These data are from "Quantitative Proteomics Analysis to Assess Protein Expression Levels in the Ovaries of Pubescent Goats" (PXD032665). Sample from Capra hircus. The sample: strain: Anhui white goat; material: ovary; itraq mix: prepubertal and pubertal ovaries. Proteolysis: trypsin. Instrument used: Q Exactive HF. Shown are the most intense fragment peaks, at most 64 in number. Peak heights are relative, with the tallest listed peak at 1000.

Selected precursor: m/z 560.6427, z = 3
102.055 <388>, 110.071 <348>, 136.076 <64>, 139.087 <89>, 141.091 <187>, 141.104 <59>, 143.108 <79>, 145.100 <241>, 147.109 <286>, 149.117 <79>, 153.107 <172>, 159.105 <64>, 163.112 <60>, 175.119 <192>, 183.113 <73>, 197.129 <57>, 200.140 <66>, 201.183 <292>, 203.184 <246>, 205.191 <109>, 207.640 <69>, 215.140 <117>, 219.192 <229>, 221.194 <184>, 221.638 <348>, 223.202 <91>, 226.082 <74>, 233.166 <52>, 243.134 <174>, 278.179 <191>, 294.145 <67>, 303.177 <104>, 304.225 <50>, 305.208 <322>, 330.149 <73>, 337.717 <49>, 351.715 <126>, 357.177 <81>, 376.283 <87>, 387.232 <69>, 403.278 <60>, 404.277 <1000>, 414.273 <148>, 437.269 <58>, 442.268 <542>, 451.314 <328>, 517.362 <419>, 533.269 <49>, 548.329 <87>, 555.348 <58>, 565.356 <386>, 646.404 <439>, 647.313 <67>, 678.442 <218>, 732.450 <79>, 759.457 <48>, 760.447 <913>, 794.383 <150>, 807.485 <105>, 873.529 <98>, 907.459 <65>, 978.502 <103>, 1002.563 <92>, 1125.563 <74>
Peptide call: (itraq8)-HIFALFNTEQR
Certainty: confident, 99%
Calculated mass: 1678.9098 Da
Precursor mass error: -2.1 ppm
Cleavages seen: 9 of 10
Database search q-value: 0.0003
Measured neutral mass: 1678.906 Da
Order not shown by the fragments: T8-E9
Fragment assignments: {"imm(E)": 102.055, "imm(H)": 110.071, "y1": 175.119, "b1²⁺": 221.638, "b2²⁺": 278.179, "y2": 303.177, "b3²⁺": 351.715, "b4²⁺": 387.232, "a1": 414.273, "b1": 442.268, "y4": 533.269, "b2": 555.348, "y5": 647.313, "y6": 794.383, "y7": 907.459, "y8": 978.502, "y9": 1125.563}